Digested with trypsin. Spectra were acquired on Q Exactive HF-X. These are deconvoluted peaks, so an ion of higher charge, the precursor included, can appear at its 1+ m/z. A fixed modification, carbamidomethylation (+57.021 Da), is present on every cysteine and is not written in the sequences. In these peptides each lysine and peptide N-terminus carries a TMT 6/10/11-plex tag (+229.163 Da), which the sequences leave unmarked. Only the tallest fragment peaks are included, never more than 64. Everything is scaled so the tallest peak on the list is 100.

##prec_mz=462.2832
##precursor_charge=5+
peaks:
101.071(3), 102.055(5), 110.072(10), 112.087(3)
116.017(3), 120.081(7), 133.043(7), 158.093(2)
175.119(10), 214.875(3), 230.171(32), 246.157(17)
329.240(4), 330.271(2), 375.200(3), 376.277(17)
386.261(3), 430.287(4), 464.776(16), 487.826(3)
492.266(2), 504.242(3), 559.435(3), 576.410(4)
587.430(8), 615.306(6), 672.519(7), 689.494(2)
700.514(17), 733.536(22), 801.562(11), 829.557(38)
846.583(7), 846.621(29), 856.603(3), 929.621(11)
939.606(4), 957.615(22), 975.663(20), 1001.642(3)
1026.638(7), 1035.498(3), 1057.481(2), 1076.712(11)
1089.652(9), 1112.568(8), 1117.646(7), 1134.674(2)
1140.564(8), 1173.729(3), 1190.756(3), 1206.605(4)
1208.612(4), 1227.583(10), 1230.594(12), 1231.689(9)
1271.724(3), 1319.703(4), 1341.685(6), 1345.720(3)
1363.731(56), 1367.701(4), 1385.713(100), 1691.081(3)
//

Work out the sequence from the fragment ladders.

A precursor at m/z 462.2832 with charge 5+ means a neutral mass of 2306.380 Da.

With water plus a proton (19.018) as the starting point, the y ladder from the C-terminus reads:
y1 376.277: +357.259 = K(+229.16)
y2 733.536: +357.259 = K(+229.16)
y3 846.621: +113.085 = L/I
y4 975.663: +129.042 = E
y5 1076.712: +101.049 = T
y6 1190.756: +114.044 = N
Between the last y ion and the whole peptide (MH+): 1116.63 = a gap, not read here

From the N-terminus, the b series, with one proton (1.007) as its origin:
b1 587.430: +586.423 = K(+229.16) with the terminal +229.16
b2 700.514: +113.084 = L/I
b3 829.557: +129.043 = E
b4 957.615: +128.058 = Q
b5 1117.646: +160.031 = C(+57.02)
b6 1231.689: +114.043 = N

The matched peptide reads KLEQCNTELKK and has a calculated mass of 2306.380 Da. The steps do not tell L from I, so the letters chosen there are not shown by the ladders.

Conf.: almost certain, 99%
Peaks accounted for: 829.56 b3; 230.17 whole tag; 846.62 y3; 733.54 y2; 957.62 b4; 975.66 y4; 376.28 y1; 700.51 b2; 929.62 a4; 801.56 a3; 1076.71 y5; 1231.69 b6; 1089.65 a5; 587.43 b1; 672.52 a2; 1117.65 b5; 133.04 immonium C(cam); 102.06 immonium E; 939.61 b4-H2O; 559.44 a1; 101.07 immonium Q; 1173.73 y6-NH3; 1190.76 y6